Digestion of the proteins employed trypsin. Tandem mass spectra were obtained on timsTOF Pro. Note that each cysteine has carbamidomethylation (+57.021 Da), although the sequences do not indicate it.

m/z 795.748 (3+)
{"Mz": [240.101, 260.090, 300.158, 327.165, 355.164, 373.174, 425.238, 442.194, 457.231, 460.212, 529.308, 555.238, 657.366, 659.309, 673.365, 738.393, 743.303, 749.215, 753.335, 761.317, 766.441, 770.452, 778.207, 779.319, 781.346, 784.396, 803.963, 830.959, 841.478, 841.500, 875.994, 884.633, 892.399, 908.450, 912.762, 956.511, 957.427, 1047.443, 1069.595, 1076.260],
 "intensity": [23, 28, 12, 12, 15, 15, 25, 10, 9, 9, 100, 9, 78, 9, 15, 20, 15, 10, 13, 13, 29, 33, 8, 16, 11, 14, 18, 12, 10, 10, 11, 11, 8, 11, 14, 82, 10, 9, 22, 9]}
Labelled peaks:
b3: 260.09
b4-18: 355.16
b4: 373.17
internal PVLD: 425.24
internal DLID: 457.23
y5: 529.31
y6: 657.37
y21^3: 738.39
b8-18: 761.32
y7: 770.45
b8: 779.32
y15^2: 803.96
y8: 841.48
y9: 956.51
b10-18: 957.43
y10: 1069.60
Assignment: DGSIATSM[+15.9949]PVLDLIDAIQPGSIR (90%)
Share of listed intensity explained: 63%
Bond coverage: 10 of 22
Neutral mass: 2384.222 Da
Stretches of unproven order: D1-G2, A5-M8, P9-L13, P19-R23